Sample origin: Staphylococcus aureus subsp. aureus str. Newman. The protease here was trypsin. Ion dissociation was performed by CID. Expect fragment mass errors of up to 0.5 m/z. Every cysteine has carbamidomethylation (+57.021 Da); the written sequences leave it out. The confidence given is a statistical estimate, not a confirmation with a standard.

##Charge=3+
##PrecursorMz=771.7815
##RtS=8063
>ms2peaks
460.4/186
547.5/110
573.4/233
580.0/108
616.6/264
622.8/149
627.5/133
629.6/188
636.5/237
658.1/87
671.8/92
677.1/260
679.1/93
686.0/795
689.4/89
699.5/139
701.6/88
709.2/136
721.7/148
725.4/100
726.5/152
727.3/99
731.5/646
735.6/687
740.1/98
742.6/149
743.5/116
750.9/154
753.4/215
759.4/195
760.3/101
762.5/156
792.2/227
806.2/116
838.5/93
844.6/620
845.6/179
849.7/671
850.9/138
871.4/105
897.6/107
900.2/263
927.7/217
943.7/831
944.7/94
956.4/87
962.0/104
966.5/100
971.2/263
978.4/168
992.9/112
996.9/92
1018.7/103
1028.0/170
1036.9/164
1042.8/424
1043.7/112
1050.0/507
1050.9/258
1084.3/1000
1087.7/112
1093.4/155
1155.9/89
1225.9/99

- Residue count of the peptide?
  Its length is 22 residues.

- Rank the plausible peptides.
  KEDSIKDGTIALVVLDGVSLIK (confident, 99%)

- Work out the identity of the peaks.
  460.4 y4+; 573.4 b5+; 580.0 b11++; 616.6 y6+; 636.5 b12++; 677.1 b13-H2O++; 686.0 b13++; 731.5 y7+; 735.6 b14++; 792.2 b15++; 844.6 y8+; 845.6 y8+ isotope; 849.7 b16++; 871.4 y17++; 927.7 b18++ or y18++; 943.7 y9+; 944.7 y9+ isotope; 971.2 b19++ or y19++; 1042.8 y10+; 1043.7 y10+ isotope; 1084.3 b21++; 1087.7 b10+; 1093.4 y21++

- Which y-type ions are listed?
  y4, y6, y7, y8, y9, y10, y17 and y21.

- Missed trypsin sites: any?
  Yes, 2: after K1 and K6.